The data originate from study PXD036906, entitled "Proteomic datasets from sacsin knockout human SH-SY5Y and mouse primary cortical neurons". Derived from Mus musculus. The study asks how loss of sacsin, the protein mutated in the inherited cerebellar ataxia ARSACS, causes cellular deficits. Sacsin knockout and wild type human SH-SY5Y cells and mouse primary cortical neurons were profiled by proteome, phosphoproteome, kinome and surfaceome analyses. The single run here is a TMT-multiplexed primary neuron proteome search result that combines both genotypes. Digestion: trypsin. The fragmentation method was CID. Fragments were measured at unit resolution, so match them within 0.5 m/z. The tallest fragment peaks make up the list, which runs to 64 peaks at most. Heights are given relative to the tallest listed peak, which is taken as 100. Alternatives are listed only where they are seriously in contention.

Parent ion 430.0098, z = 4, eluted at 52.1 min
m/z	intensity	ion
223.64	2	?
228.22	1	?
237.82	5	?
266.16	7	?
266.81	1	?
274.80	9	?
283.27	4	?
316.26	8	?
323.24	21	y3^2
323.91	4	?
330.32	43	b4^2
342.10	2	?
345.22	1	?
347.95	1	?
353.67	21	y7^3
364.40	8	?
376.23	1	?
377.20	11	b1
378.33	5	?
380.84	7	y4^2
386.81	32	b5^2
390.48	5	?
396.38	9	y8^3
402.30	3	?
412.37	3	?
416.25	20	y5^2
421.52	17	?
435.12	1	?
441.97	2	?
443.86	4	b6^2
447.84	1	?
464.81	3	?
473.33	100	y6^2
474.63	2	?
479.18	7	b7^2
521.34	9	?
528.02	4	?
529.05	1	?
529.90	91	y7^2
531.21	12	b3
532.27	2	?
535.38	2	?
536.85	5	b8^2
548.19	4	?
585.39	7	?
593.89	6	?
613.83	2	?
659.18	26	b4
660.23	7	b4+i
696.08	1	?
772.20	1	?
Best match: (tmt)-FPGQLNADLRK(tmt)
Probability: 99%
Modifications: a TMT 6/10/11-plex tag on the N-terminus and a TMT 6/10/11-plex tag on K11
Elemental formula: C72[13C]8H131N19[15N]2O20
Calculated monoisotopic mass: 1716.0088 Da
Explained intensity: 75%
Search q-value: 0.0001
Precursor neutral mass: 1716.010 Da
Residues whose order the peaks leave open: P2-G3, L9-K11